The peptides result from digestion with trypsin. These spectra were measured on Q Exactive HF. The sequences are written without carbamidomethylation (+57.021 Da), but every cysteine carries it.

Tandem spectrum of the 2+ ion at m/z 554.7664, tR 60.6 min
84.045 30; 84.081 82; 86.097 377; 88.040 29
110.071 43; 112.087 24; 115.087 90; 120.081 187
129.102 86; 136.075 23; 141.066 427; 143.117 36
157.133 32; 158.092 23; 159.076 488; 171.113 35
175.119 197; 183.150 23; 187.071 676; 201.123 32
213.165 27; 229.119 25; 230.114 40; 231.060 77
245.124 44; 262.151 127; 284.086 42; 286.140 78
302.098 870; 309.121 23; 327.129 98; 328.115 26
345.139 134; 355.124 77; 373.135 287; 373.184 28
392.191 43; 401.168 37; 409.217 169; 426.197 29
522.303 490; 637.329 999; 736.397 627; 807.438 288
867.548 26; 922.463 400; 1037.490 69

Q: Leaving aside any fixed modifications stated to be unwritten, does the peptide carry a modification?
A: No.

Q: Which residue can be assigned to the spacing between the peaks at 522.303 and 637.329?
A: For a gap of 115.026, the match is aspartate (D), with residue mass 115.027.

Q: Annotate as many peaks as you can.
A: 175.119: y1, 262.151: y2, 409.217: y3, 522.303: y4, 637.329: y5, 736.397: y6, 807.438: y7, 922.463: y8, 1037.490: y9, 187.071: b2, 302.098: b3, 373.135: b4, 158.092: y1-NH3, 245.124: y2-NH3, 392.191: y3-NH3, 284.086: b3-H2O, 355.124: b4-H2O, 159.076: a2, 345.139: a4, 143.117: internal AV-CO, 171.113: internal AV, 201.123: internal DL-CO, 229.119: internal DL, 231.060: internal DD, 286.140: internal DAV, 401.168: internal DDAV, 86.097: Imm-L/I, 88.040: Imm-D, 112.087: Imm-R-NH3, 120.081: Imm-F

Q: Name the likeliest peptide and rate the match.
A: ADDAVDLFSR (confidence 99%)

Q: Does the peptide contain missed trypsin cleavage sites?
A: Zero.